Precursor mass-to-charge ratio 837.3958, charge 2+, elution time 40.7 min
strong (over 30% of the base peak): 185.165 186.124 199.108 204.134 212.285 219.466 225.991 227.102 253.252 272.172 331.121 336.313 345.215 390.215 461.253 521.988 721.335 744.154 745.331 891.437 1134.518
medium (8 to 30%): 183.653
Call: IAPEENEGLMEAWGK
Estimated confidence: 0.99
PTMs: none
Formula: C73H112N18O25S
Monoisotopic mass: 1672.7767 Da
Precursor error: +0.2 ppm
Share of listed intensity explained: 57%
Protein's organism: Chlorobaculum tepidum
Residues the ladder does not order: I1-A2, P3-E5, N6-E7, G8-L9, M10-E11, G14-K15
Peak annotations: 186.124 y2-H2O+, 199.108 internal-PE-CO, 204.134 y2+, 227.102 internal-PE, 390.215 y3+, 461.253 y4+, 721.335 y6+, 745.331 y13++, 891.437 y8+, 1134.518 y10+

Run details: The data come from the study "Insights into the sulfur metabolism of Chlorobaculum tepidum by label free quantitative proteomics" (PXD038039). Sample from Chlorobaculum tepidum TLS. Sample conditions: material: extracellular sulfur globules; time: 20 hours post incubation. The protein sample was treated with trypsin for digestion. The fragmentation method was HCD.